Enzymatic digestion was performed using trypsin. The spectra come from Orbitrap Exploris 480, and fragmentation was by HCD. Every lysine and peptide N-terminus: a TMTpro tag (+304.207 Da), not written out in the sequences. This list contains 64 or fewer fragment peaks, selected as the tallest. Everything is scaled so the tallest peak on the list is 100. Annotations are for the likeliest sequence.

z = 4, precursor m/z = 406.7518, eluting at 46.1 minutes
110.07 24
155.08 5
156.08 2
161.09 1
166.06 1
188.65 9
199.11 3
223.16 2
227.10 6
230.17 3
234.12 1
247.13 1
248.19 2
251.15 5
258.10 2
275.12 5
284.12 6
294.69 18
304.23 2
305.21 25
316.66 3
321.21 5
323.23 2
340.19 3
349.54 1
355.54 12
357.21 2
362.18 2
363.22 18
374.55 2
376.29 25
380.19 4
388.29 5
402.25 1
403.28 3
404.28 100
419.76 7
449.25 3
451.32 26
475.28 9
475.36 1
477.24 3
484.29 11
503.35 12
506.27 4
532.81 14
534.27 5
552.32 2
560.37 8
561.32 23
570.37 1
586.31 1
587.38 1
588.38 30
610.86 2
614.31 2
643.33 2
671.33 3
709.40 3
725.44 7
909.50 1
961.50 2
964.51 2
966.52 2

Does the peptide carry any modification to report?
No, none.

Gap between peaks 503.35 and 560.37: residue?
A gap of 57.02 fits glycine (G), residue mass 57.02.

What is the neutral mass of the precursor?
The neutral mass is 1622.978 Da, from (m/z − 1.00728) × 4.

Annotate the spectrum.
y1+ 451.32
y2+ 588.38
y2++ 294.69
y3+ 725.44
y3++ 363.22
y4++ 419.76
y5++ 484.29
y6++ 532.81
y6+++ 355.54
y7++ 561.32
y7+++ 374.55
y8++ 610.86
b1+ 404.28
b2+ 503.35
b3+ 560.37
y2-H2O+ 570.37
y5-H2O++ 475.28
y7-H2O++ 552.32
a1+ 376.29
a2+ 475.36
parent-H2O++++ 402.25
internal GP 155.08
internal PE-CO 199.11
internal LH-CO 223.16
internal PE 227.10
internal HH-CO 247.13
internal LH 251.15
internal HH 275.12
internal GPE 284.12
internal PEL 340.19
internal ELH-H2O 362.18
internal ELH 380.19
internal PELH 477.24
internal PELHH 614.31
H immonium 110.07
cleaved tag 305.21

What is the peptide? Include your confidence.
VVGPELHHK
Certainty: 0.99
Next best: none